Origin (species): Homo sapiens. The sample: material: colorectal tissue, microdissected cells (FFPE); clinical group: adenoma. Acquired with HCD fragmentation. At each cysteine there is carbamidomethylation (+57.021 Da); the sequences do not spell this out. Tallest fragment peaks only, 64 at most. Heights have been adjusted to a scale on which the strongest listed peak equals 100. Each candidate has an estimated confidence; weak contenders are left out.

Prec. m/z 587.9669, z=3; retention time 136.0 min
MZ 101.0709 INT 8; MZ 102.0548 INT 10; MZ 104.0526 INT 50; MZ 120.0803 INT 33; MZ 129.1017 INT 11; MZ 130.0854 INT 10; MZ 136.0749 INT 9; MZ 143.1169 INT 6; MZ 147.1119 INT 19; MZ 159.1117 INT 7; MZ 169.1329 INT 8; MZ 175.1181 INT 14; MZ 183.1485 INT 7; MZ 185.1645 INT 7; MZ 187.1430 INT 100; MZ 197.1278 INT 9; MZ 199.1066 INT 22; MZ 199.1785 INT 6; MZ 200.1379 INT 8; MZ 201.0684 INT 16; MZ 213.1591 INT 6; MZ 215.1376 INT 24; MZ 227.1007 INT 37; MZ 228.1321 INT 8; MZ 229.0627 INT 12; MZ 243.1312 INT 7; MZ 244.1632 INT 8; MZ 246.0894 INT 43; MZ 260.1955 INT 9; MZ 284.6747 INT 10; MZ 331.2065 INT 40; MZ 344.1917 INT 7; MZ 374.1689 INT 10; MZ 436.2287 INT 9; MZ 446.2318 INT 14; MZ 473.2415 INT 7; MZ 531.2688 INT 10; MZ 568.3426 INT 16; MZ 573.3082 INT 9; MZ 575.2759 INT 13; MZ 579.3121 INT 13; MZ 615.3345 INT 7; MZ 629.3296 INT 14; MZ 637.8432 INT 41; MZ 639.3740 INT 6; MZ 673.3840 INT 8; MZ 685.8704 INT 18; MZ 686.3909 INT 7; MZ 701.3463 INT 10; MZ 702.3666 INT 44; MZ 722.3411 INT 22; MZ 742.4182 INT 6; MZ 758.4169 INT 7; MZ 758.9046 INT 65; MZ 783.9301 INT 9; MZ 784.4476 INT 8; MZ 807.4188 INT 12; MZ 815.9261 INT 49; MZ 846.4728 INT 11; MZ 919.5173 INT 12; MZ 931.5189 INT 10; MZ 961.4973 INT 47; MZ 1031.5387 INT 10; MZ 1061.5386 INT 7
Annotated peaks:
| m/z | ion |
|---|---|
| 175.12 | y1 +R |
| 331.21 | y3 +VG |
| 446.23 | y4 +D |
| 575.28 | y5 +E |
| 722.34 | y6 +F |
| 1031.54 | y9 +PVI |
| 637.84 | y11++ +SR |
| 702.37 | y12++ +E |
| 758.90 | y13++ +L |
| 815.93 | y14++ +N |
| 246.09 | b2 +MN |
| 629.33 | y11-NH3++ |
| 807.42 | y14-NH3++ |
| 229.06 | b2-NH3 |
| 169.13 | internal PV-CO |
| 185.16 | internal VI-CO |
| 197.13 | internal PV |
| 200.14 | internal NL-CO |
| 213.16 | internal VI |
| 215.14 | internal LE-CO |
| 228.13 | internal NL |
| 243.13 | internal LE |
| 701.35 | internal PVIFED |
| 102.05 | imm(E) |
| 104.05 | imm(M) |
| 120.08 | imm(F) |
Shortlist:
* MNLESRPVIFEDVGR	99%
PTMs: none | Chemical formula: C76H124N22O24S | Explained intensity: 52% | Protein: Mitochondrial-processing peptidase subunit alpha (PMPCA, Q10713)